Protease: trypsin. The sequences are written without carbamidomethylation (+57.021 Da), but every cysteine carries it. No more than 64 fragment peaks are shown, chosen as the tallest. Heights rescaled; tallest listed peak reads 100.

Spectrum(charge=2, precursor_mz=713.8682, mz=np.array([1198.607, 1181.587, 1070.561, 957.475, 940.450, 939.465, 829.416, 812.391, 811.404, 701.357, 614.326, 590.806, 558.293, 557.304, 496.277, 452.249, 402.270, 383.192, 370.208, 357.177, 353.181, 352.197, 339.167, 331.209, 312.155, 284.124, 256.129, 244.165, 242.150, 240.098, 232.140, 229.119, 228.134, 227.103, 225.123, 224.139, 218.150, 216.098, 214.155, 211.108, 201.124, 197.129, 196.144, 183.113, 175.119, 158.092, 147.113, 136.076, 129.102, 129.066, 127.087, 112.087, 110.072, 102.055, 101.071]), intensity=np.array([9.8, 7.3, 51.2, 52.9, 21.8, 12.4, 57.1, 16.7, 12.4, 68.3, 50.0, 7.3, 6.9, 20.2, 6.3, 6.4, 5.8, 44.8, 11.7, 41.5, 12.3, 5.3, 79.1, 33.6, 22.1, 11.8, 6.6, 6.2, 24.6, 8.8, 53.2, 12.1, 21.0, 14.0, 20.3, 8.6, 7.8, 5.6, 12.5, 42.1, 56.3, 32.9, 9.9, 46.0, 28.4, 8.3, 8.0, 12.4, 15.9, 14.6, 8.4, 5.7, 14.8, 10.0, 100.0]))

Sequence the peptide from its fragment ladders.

The precursor at m/z 713.8682 with charge 2+ has a neutral mass of 1425.722 Da.

y series from the C-terminal end, starting value H2O + H+ (19.018):
y1 175.119: +156.101 = R
y2 232.140: +57.021 = G
y3 331.209: +99.069 = V
y5 557.304: +226.095 = a gap consistent with E + P
y6 614.326: +57.022 = G
y7 701.357: +87.031 = S
y8 829.416: +128.059 = Q
y9 957.475: +128.059 = Q
y10 1070.561: +113.086 = L/I
y11 1198.607: +128.046 = Q
How far from the last y ion to MH+? 228.12 = a gap consistent with D + L/I, or E + V

b series, N-terminal end first, starting from the mass of a proton (1.007):
b2 229.119: +228.112 = a gap consistent with D + L/I, or E + V, or M + P
b3 357.177: +128.058 = Q

The steps fix (228.112 Da)QLQQSG(226.095 Da)VGR, where a mass stands for residues that they leave open. Read L as L or I.

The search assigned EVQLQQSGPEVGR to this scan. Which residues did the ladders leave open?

The gap of 228.112 is EV, calculated 228.111.
The gap of 226.095 is PE, calculated 226.095.
The peptide's calculated mass is 1425.721 Da.

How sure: almost certain
What each peak is:
ion	m/z
y1	175.12
y2	232.14
y3	331.21
y5	557.30
y6	614.33
y7	701.36
y8	829.42
y9	957.48
y10	1070.56
y11	1198.61
b2	229.12
b3	357.18
y1-NH3	158.09
y8-H2O	811.40
y8-NH3	812.39
y9-H2O	939.47
y9-NH3	940.45
y11-NH3	1181.59
y11-H2O(2+)	590.81
b2-H2O	211.11
b3-H2O	339.17
b4-H2O	452.25
a1	102.06
a2	201.12
QL-CO internal	214.16
QS internal	216.10
PE internal	227.10
VQ internal	228.13
QL internal	242.15
GPE internal	284.12
QLQ internal	370.21
GPEV internal	383.19
immonium Q	101.07
immonium R-NH3	112.09